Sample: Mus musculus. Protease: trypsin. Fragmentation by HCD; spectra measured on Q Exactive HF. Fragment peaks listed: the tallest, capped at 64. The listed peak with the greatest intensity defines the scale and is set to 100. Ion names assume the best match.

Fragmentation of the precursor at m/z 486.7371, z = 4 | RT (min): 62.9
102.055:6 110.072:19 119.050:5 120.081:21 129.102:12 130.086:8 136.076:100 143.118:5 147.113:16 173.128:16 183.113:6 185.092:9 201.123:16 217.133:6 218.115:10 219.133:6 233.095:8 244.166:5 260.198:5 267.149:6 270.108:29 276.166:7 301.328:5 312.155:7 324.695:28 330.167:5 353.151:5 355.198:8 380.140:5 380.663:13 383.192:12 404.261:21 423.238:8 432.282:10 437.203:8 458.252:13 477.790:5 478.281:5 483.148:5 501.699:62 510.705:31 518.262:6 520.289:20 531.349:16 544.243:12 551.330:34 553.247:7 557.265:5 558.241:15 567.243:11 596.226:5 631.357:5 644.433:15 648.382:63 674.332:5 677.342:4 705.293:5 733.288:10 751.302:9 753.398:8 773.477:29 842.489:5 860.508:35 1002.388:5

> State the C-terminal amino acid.
K = lysine.

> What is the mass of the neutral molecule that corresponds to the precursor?
That works out to 1942.919 Da: (m/z − 1.00728) × 4.

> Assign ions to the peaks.
y1	147.113
y3	404.261
y4	551.330
y4 2+	276.166
y5	648.382
y5 2+	324.695
b6	751.302
b9 2+	510.705
b10 2+	567.243
y1-H2O	129.102
y1-NH3	130.086
y5-NH3	631.357
b3-H2O	380.140
b4-H2O	483.148
b5-H2O	596.226
b6-H2O	733.288
b9-H2O	1002.388
b9-H2O 2+	501.699
b10-H2O 2+	558.241
a1	102.055
a2	233.095
internal PGD	270.108
internal PGDL	383.192
Imm-H	110.072
Imm-F	120.081
Imm-Y	136.076

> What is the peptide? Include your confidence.
1. EMHCLHPGDLYPFTRK: 99%

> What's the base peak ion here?
m/z 136.076 is identified as Imm-Y, representing the immonium ion of tyrosine.

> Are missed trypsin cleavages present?
1, namely after R15.